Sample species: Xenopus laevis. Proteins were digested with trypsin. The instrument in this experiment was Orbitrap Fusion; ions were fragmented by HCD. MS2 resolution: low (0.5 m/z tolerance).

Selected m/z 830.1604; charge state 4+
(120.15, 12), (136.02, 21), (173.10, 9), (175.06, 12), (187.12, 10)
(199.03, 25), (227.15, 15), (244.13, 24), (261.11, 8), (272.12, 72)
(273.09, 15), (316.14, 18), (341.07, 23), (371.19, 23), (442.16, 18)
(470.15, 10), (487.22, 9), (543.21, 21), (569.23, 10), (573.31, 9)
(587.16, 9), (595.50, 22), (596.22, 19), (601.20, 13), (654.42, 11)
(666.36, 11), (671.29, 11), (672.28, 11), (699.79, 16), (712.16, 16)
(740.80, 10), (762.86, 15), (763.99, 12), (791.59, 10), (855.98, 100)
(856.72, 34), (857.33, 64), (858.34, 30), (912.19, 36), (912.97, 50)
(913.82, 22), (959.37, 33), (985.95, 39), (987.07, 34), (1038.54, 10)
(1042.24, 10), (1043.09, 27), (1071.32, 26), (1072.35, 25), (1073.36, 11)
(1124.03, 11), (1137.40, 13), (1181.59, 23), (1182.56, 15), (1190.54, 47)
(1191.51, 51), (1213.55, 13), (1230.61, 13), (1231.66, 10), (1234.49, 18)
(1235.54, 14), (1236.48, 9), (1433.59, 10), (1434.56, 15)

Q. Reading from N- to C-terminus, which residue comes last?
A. Arginine, symbol R.

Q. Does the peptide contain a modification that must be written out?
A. No, there is none to report.

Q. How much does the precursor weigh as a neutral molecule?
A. First m/z − 1.00728, then × 4: 3316.612 Da.

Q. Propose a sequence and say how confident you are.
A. WTHSGREIAVGNSEGEIFIYDVGEQTAVPR (0.99)

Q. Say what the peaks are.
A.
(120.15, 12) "unknown", (136.02, 21) "immonium Y", (173.10, 9) "unknown", (175.06, 12) "y1", (187.12, 10) "unknown"
(199.03, 25) "unknown", (227.15, 15) "unknown", (244.13, 24) "unknown", (261.11, 8) "unknown", (272.12, 72) "y2"
(273.09, 15) "unknown", (316.14, 18) "unknown", (341.07, 23) "unknown", (371.19, 23) "y3", (442.16, 18) "y4"
(470.15, 10) "unknown", (487.22, 9) "unknown", (543.21, 21) "y5", (569.23, 10) "b5 or b10++", (573.31, 9) "unknown"
(587.16, 9) "unknown", (595.50, 22) "unknown", (596.22, 19) "unknown", (601.20, 13) "unknown", (654.42, 11) "unknown"
(666.36, 11) "unknown", (671.29, 11) "y6", (672.28, 11) "unknown", (699.79, 16) "unknown", (712.16, 16) "unknown"
(740.80, 10) "unknown", (762.86, 15) "b14++", (763.99, 12) "unknown", (791.59, 10) "b15++", (855.98, 100) "b16++"
(856.72, 34) "unknown", (857.33, 64) "y8", (858.34, 30) "y8 13C", (912.19, 36) "b17++", (912.97, 50) "unknown"
(913.82, 22) "unknown", (959.37, 33) "b26+++ or y27-H2O+++", (985.95, 39) "b18++", (987.07, 34) "unknown", (1038.54, 10) "b9 or y29-H2O+++"
(1042.24, 10) "unknown", (1043.09, 27) "unknown", (1071.32, 26) "y10", (1072.35, 25) "unknown", (1073.36, 11) "unknown"
(1124.03, 11) "b20++", (1137.40, 13) "b10", (1181.59, 23) "b21++", (1182.56, 15) "unknown", (1190.54, 47) "unknown"
(1191.51, 51) "unknown", (1213.55, 13) "unknown", (1230.61, 13) "unknown", (1231.66, 10) "unknown", (1234.49, 18) "y11"
(1235.54, 14) "y11 13C", (1236.48, 9) "unknown", (1433.59, 10) "unknown", (1434.56, 15) "unknown"